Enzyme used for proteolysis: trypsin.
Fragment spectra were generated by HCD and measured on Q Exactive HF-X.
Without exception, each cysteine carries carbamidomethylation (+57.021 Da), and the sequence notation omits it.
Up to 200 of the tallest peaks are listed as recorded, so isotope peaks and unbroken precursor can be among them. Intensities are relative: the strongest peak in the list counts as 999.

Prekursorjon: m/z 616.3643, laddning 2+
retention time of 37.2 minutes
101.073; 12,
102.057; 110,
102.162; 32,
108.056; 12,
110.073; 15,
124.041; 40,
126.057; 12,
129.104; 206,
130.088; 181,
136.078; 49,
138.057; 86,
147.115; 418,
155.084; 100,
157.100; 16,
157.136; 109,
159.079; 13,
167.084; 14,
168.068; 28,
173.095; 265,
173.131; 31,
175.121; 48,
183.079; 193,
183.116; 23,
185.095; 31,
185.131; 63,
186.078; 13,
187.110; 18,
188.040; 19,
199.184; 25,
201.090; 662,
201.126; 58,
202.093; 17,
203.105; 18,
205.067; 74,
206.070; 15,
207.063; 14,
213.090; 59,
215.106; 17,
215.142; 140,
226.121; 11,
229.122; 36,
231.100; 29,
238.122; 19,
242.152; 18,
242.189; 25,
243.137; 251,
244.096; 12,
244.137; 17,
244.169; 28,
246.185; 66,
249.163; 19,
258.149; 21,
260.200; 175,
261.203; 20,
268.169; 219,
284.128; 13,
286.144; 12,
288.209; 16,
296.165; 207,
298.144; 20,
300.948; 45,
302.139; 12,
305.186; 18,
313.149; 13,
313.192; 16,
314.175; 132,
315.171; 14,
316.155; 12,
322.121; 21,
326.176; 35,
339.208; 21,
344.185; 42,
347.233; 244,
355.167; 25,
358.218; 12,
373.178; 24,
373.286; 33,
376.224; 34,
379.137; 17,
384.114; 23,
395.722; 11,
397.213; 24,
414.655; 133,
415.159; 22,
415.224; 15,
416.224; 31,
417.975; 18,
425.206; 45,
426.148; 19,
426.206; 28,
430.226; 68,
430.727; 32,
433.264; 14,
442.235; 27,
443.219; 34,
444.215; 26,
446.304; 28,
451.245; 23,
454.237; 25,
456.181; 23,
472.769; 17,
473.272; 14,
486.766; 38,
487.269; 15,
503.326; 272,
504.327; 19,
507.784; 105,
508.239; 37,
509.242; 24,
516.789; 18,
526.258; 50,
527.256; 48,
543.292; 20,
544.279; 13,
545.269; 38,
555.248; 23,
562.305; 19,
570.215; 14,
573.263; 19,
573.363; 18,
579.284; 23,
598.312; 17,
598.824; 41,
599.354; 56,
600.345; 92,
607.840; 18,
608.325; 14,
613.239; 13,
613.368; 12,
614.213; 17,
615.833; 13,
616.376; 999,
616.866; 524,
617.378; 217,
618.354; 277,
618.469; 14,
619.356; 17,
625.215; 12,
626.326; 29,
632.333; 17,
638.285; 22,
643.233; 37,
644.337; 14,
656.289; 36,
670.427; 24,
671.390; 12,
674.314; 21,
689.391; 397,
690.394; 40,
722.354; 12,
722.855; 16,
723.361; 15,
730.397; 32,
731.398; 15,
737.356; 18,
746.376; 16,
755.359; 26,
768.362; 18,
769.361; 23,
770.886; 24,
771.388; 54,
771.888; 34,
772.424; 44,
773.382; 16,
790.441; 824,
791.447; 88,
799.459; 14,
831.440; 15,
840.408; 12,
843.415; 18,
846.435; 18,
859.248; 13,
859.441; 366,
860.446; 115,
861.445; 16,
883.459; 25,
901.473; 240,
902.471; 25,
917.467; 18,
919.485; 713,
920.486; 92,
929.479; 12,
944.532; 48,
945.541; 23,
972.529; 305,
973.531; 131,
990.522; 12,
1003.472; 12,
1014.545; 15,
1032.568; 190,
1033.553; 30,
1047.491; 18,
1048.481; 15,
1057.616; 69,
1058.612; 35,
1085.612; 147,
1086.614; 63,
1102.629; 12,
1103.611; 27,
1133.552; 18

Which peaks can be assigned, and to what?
[(102.06, "imm. E"), (129.10, "y1-H2O"), (130.09, "y1-NH3"), (136.08, "imm. Y"), (147.12, "y1"), (242.19, "y2-H2O"), (249.16, "a2"), (260.20, "y2"), (261.20, "y2 iso1"), (373.29, "y3"), (430.23, "b7 2+"), (430.73, "b7 2+ iso1"), (433.26, "b3"), (486.77, "b8 2+"), (487.27, "b8 2+ iso1"), (562.31, "b4"), (573.36, "y5"), (670.43, "y6"), (730.40, "b6"), (731.40, "b6 iso1"), (799.46, "y7"), (859.44, "b7"), (860.45, "b7 iso1"), (861.45, "b7 iso2"), (944.53, "a8"), (945.54, "a8 iso1"), (972.53, "b8"), (973.53, "b8 iso1"), (1057.62, "a9"), (1058.61, "a9 iso1"), (1085.61, "b9"), (1086.61, "b9 iso1")]

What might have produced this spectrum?
IYREPAEIIK
Estimated probability: 98%
Looks chimeric with: EAIETADGVTVK (2+), giving b2 201.09, y2 246.19, b3 314.18, y3 347.23, b4 443.22, y4 446.30, y5 503.33, y6 618.35, y7 689.39, y8 790.44, y9 919.49, y10 1032.57, y11 1103.61